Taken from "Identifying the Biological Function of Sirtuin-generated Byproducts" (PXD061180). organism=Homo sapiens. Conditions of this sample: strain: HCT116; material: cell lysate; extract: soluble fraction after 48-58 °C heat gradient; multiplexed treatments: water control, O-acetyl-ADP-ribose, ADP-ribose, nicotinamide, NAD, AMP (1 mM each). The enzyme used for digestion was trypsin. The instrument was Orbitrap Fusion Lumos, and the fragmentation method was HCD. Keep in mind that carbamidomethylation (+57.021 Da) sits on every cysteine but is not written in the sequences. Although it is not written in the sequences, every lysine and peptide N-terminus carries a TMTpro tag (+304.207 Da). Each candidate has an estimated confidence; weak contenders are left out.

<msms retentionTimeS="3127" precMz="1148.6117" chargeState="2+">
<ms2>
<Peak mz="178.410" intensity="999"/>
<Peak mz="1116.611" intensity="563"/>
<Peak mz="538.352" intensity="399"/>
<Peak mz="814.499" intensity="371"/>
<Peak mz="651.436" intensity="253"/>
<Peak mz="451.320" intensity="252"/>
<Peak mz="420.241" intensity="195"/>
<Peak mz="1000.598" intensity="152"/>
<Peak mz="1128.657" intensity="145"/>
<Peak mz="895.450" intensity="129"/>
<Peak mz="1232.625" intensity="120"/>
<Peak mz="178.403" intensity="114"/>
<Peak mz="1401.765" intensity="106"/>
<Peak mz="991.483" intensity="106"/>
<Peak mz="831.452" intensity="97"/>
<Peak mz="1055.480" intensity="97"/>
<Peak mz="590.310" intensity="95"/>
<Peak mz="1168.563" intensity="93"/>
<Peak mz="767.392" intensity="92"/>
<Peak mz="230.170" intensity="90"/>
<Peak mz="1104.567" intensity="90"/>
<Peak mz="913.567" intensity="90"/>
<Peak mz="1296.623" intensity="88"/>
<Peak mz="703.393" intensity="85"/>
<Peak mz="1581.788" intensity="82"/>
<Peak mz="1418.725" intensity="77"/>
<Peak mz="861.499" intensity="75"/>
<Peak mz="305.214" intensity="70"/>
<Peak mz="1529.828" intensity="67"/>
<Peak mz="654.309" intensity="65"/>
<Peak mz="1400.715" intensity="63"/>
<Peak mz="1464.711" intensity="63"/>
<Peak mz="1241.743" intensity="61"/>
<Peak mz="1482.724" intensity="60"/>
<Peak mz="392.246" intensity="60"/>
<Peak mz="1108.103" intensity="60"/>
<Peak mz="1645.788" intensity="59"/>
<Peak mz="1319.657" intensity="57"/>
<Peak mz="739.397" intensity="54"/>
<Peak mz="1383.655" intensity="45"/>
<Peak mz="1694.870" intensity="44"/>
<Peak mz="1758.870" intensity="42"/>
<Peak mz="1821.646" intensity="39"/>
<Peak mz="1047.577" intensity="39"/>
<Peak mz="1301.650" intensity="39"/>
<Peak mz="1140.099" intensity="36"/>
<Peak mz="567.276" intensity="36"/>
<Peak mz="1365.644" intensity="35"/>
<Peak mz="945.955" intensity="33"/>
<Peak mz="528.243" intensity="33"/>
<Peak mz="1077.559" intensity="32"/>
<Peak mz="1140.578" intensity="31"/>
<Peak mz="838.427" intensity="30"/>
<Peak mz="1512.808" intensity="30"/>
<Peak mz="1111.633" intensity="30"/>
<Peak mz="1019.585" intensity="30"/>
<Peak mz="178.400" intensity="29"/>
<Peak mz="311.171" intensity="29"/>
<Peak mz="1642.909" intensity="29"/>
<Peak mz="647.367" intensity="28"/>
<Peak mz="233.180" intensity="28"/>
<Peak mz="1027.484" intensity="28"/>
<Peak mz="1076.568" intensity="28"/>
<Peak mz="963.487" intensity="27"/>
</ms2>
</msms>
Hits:
  DM[Oxidation]SIQCIQSVYISK [99%]
Error: -0.5 ppm
Matched intensity: 72%
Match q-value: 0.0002
Protein: X-ray repair cross-complementing protein 6 (XRCC6, P12956)
Species: Homo sapiens
Neutral mass: 2295.209 Da
Cleavage: one end was not made by the enzyme
Matched peaks: 305.214 [cleaved tag], 392.246 [a1], 420.241 [b1], 451.320 [y1], 538.352 [y2], 567.276 [b2], 590.310 [b3-64], 651.436 [y3], 654.309 [b3], 703.393 [b4-64], 739.397 [a4], 767.392 [b4], 814.499 [y4], 831.452 [b5-64], 895.450 [b5], 913.567 [y5], 991.483 [b6-64], 1000.598 [y6], 1027.484 [a6], 1055.480 [b6], 1104.567 [b7-64], 1111.633 [y7-17], 1116.611 [precursor-64(2+)], 1128.657 [y7], 1140.099 [precursor-17(2+)], 1168.563 [b7], 1232.625 [b8-64], 1241.743 [y8], 1296.623 [b8], 1319.657 [b9-64], 1365.644 [b9-18], 1383.655 [b9], 1401.765 [y9], 1418.725 [b10-64], 1464.711 [b10-18], 1482.724 [b10], 1512.808 [y10-17], 1529.828 [y10], 1581.788 [b11-64], 1642.909 [y11], 1645.788 [b11], 1694.870 [b12-64], 1758.870 [b12]